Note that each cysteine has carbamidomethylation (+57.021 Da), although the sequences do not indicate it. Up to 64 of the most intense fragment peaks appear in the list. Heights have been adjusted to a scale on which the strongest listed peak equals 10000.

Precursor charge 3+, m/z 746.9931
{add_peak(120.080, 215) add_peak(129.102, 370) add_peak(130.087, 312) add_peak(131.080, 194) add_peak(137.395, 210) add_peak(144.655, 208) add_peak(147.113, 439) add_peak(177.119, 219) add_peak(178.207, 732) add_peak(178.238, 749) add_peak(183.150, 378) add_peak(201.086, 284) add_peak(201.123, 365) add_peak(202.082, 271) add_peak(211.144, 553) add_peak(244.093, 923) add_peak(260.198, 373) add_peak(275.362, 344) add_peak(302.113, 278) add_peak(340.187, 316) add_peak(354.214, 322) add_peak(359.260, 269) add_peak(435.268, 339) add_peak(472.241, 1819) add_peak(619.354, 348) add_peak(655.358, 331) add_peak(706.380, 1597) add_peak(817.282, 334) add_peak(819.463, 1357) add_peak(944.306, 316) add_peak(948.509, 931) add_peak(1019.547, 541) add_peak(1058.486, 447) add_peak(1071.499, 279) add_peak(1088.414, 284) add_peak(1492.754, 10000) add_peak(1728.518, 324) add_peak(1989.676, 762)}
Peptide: SNENTGNDDSDAAELSEMVLK
Conf.: good
Alternative assignments: n/a
Chemical formula: C88H143N25O41S; Monoisotopic mass: 2237.9594 Da; Precursor error: -0.9 ppm; Share of listed intensity explained: 24%; Protein: H/ACA ribonucleoprotein complex non-core subunit NAF1 (LOC113492252, A0A7E5VB31); Location: 34-54; Residues whose order the peaks leave open: S1-N2, E3-A12, E17-M18
Peak identities: 147.113 [y(1)], 260.198 [y(2)], 359.260 [y(3)], 619.354 [y(5)], 706.380 [y(6)], 819.463 [y(7)], 948.509 [y(8)], 1019.547 [y(9)], 202.082 [b(2)], 129.102 [y(1)-H2O], 130.087 [y(1)-NH3]

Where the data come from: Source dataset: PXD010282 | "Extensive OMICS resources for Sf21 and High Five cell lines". Species in the dataset: Spodoptera frugiperda and Trichoplusia ni. Recorded for this sample: strain: High Five; material: cells; extract: tryptic peptides, high pH reversed-phase prefractionated; method: MaxQuant Andromeda peak list, HCD FTMS. Protein cleavage by trypsin. Where isotope peaks gave a fragment's charge, it was converted to its singly charged m/z.